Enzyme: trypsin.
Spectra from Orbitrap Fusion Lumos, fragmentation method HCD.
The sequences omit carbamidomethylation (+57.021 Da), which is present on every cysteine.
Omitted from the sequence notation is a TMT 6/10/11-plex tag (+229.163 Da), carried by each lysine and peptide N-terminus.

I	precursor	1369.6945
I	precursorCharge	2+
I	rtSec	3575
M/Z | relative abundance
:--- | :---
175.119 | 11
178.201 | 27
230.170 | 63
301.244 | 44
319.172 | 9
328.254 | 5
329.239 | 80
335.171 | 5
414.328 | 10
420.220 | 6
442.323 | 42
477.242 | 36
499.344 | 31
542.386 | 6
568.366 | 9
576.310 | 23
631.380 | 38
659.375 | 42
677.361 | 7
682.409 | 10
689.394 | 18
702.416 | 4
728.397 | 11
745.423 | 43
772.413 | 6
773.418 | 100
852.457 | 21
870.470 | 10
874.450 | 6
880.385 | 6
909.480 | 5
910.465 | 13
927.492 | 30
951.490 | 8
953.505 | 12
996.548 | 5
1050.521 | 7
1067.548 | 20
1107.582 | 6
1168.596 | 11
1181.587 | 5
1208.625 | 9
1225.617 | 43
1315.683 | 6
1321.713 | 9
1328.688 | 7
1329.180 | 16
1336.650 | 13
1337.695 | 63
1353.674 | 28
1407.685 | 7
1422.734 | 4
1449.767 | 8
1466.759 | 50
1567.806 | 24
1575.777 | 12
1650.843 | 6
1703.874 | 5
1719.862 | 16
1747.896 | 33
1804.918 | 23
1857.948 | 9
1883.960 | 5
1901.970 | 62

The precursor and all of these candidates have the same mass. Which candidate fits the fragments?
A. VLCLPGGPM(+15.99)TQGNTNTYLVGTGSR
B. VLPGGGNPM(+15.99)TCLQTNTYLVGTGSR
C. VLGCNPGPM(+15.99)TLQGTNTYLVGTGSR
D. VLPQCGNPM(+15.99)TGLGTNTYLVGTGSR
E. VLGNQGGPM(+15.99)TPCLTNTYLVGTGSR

C fits best. How many b and y ions match? 12 for A, 12 for B, 21 for C, 13 for D and 13 for E.

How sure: near certain
Ions assigned: y1 175.12; cleaved tag 230.17; a1 301.24; y3 319.17; b1 329.24; a2 414.33; y4 420.22; b2 442.32; y5 477.24; b3 499.34; y6 576.31; a4 631.38; b4 659.38; y7 689.39; a5 745.42; b5 773.42; y8 852.46; b6 870.47; b7-H2O 909.48; b7-NH3 910.47; b7 927.49; y9 953.51; y10-NH3 1050.52; y10 1067.55; b9-CH4SO 1107.58; y11 1168.60; b10-CH4SO 1208.63; y12 1225.62; b11-CH4SO 1321.71; y13-NH3 1336.65; precursor-CH4SO++ 1337.70; y13 1353.67; b12-CH4SO 1449.77; y14 1466.76; y15 1567.81; y16-CH4SO 1650.84; y17-CH4SO 1747.90; y18-CH4SO 1804.92; y19-CH4SO 1901.97